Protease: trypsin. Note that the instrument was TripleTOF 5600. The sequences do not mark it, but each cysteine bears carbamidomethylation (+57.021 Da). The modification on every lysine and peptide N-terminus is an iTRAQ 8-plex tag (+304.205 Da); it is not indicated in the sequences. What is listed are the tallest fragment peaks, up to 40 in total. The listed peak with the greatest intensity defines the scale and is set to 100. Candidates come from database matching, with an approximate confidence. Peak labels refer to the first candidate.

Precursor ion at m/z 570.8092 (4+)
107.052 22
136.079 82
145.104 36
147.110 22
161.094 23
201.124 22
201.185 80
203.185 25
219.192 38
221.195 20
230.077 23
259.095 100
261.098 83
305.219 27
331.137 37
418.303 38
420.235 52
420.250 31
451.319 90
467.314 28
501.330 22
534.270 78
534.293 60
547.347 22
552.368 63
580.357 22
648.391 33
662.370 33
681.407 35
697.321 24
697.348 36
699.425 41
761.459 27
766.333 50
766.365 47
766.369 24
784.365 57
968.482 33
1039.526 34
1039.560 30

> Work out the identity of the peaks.
ion	m/z
y1	451.319
y2	552.368
y3	699.425
b1	420.235
b2	534.270
b3	697.348
b4	784.365
b6	968.482
b7	1039.526
y3-18	681.407
b4-18	766.369

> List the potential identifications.
DNYSLAAVTNDIFTK
Confidence: 0.99